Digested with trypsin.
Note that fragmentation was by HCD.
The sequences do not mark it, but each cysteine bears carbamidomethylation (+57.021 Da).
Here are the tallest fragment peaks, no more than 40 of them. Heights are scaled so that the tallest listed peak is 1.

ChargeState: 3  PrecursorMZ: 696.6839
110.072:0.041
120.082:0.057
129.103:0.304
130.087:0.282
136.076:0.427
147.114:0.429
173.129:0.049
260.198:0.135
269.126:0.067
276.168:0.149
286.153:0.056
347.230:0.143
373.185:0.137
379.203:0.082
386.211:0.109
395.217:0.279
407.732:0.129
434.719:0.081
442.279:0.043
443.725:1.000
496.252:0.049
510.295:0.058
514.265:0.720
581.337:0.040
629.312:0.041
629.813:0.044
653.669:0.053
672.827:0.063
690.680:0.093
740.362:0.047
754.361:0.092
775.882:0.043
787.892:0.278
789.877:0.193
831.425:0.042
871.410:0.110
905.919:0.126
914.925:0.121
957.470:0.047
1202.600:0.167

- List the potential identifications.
  ERIDTRN(+0.98)ELESYAYSLK
Chance of being right: 0.99

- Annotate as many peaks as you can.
  129.103	y1-H2O
130.087	y1-NH3
136.076	immonium Y
147.114	y1
260.198	y2
269.126	b2-NH3
286.153	b2
347.230	y3
373.185	int(DTR)
386.211	b6^2+
434.719	b7-H2O^2+
443.725	b7^2+
496.252	b4-H2O
510.295	y4
514.265	b4
581.337	y5
629.312	b10^2+
629.813	b10^2+ iso1
653.669	y16^3+
672.827	b11^2+
690.680	prec-H2O^3+
754.361	b12^2+
787.892	y13^2+
789.877	b13^2+
831.425	y7
871.410	b14^2+
905.919	b15-H2O^2+
914.925	b15^2+
1202.600	y10